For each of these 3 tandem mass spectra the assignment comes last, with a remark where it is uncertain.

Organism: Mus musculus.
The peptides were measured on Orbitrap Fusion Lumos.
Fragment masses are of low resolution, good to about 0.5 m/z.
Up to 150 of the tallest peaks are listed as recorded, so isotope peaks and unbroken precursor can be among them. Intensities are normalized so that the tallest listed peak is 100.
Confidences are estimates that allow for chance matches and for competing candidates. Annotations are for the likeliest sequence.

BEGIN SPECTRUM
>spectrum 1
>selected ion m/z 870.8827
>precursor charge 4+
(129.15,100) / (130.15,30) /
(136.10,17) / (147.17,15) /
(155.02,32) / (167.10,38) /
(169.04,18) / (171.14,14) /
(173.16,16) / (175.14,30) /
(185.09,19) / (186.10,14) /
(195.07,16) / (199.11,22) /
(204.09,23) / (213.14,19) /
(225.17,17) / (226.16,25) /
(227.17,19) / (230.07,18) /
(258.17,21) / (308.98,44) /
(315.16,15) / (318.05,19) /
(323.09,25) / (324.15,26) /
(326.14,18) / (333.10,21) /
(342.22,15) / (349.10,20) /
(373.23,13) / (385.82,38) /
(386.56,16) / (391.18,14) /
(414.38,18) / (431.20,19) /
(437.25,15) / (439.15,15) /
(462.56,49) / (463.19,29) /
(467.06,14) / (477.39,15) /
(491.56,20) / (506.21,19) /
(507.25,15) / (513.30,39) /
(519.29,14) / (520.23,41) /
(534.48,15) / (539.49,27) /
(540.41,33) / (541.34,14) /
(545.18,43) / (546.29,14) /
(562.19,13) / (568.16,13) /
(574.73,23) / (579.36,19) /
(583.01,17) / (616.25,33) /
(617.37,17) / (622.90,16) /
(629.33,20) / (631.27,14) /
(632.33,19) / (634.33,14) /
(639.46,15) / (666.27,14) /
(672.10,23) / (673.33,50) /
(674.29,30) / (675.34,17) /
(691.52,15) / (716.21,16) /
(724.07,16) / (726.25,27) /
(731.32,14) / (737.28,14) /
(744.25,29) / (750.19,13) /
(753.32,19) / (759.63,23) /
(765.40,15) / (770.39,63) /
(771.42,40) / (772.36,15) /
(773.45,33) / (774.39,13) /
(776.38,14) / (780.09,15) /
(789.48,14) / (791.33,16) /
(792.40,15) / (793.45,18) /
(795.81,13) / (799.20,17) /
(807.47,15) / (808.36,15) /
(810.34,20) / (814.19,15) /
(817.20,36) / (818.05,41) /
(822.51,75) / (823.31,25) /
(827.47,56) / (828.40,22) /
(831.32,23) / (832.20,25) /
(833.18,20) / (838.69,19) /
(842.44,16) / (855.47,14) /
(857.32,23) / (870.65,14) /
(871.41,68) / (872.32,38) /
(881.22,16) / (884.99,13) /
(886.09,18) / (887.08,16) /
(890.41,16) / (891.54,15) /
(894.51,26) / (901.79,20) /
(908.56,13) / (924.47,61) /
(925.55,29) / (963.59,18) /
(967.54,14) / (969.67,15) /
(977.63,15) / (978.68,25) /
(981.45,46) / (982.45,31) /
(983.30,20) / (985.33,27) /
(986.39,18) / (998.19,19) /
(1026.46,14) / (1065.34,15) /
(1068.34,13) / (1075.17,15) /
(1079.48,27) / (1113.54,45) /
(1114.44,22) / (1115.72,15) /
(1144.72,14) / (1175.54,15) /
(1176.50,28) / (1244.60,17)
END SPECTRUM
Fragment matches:
y1 175.14
y3 391.18
y5 519.29
y6 616.25
y7 673.33
y8 770.39
y8^2+ 385.82
y9 827.47
y10 924.47
y11 981.45
b3 318.05
b5 520.23
b7 744.25
b8 857.32
b9 985.33
b10 1113.54
b12^2+ 634.33
b16^2+ 817.20
b21^2+ 1026.46
y8-NH3 753.32
y14-H3PO4 1244.60
b2-H2O 185.09
b7-H2O 726.25
y6 M+1 617.37
y8 M+1 771.42
y9 M+1 828.40
y10 M+1 925.55
y11 M+1 982.45
b9 M+1 986.39
b10 M+1 1114.44
Leading candidate: DSDMASHIQQPGGHGNPGPAPSPS[Phospho]PGPGPGPGASER
P(correct): 60%
Alternative assignments: DSDMASHIQQPGGHGNPGPAPS[Phospho]PSPGPGPGPGASER, 35%
Protein match: Asc-type amino acid transporter 1 (Slc7a10, P63115) | Position in protein: 4-39

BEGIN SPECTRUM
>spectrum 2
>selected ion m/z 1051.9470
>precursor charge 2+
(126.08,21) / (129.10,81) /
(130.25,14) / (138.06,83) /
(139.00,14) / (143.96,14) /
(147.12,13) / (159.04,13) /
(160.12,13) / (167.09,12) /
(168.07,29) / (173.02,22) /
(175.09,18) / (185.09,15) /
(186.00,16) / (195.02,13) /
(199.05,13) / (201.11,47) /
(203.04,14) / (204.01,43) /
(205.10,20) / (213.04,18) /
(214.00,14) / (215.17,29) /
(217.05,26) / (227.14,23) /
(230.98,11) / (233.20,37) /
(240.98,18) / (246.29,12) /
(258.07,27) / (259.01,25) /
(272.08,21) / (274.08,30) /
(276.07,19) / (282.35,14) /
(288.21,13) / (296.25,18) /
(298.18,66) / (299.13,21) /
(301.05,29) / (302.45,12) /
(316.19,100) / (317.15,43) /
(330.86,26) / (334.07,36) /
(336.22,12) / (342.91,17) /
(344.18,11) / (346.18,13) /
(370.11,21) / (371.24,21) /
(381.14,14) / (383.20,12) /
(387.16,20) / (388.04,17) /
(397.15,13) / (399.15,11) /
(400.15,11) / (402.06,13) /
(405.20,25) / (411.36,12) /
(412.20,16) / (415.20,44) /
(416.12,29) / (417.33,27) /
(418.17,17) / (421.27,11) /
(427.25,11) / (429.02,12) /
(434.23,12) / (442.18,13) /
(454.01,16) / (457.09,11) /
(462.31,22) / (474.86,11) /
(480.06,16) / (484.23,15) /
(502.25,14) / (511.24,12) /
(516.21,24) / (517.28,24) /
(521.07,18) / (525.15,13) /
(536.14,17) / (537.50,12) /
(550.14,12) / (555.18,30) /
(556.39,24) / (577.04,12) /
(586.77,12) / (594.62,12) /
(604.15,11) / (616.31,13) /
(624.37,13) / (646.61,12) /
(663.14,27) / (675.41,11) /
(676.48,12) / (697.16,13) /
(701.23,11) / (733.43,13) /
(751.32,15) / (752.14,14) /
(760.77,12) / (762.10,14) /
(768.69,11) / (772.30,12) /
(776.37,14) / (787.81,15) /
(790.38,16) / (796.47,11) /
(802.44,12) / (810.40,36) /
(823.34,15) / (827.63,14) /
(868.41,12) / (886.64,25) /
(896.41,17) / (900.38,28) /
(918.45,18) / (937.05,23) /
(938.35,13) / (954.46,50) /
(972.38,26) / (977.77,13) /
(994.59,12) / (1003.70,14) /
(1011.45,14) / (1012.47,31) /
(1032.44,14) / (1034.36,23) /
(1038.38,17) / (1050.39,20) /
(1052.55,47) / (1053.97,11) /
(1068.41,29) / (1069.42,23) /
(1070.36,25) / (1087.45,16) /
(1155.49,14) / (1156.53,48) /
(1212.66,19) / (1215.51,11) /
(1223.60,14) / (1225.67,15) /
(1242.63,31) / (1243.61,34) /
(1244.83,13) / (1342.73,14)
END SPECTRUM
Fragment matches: none
Leading candidate: none found

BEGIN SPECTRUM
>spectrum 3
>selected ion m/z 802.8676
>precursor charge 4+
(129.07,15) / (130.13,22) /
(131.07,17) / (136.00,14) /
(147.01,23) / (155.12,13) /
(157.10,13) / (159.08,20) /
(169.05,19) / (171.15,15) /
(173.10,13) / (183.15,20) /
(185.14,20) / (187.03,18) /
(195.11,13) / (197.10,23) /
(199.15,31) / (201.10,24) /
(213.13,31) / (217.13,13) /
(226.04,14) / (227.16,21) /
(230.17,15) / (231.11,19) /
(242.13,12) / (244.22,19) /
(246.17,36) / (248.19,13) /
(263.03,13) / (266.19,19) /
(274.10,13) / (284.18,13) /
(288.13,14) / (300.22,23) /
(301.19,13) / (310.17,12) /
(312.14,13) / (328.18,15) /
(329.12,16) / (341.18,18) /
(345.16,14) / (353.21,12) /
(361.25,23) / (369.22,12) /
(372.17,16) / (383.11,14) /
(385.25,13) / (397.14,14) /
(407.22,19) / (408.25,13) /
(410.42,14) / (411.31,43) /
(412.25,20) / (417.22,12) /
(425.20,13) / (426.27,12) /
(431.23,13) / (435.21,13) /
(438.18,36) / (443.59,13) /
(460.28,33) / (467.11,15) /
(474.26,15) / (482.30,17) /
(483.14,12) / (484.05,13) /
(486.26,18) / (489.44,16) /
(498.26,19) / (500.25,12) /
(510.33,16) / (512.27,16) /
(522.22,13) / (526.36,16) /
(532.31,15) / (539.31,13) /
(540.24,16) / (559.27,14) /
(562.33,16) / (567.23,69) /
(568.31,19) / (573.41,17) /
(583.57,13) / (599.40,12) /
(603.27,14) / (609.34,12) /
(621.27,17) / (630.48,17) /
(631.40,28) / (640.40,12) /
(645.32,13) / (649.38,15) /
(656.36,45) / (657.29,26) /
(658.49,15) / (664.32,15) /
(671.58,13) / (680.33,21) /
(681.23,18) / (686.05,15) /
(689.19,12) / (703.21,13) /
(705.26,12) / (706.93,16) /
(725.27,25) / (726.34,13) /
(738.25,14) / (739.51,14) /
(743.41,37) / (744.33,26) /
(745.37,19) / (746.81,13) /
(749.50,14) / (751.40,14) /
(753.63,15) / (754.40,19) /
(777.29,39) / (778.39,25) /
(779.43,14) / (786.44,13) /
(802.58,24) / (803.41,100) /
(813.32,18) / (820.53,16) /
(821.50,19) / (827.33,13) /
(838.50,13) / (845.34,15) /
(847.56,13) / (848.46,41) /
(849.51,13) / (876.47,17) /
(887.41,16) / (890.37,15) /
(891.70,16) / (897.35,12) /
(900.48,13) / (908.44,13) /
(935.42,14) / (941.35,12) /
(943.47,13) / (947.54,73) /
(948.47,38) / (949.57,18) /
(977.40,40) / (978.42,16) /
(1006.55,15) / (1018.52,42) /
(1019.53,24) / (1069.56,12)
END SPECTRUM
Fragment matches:
y1 147.01
y2 246.17
y3 361.25
y4 460.28
y5 559.27
y6 656.36
y7 743.41
y9 947.54
y10 1018.52
b2 159.08
b4 353.21
b8 725.27
b10 935.42
b11 1006.55
b18-H3PO4^2+ or y8 890.37
y9 M+1 948.47
y10 M+1 1019.53
Leading candidate: SAPPAGDEPLAETESES[Phospho]EAELAGFSPVVDVK
P(correct): 40%
Alternative assignments: SAPPAGDEPLAETES[Phospho]ESEAELAGFSPVVDVK, 35%; SAPPAGDEPLAET[Phospho]ESESEAELAGFSPVVDVK, 20%
Protein match: Reticulophagy regulator 2 (Retreg2, Q6NS82) | Position in protein: 262-292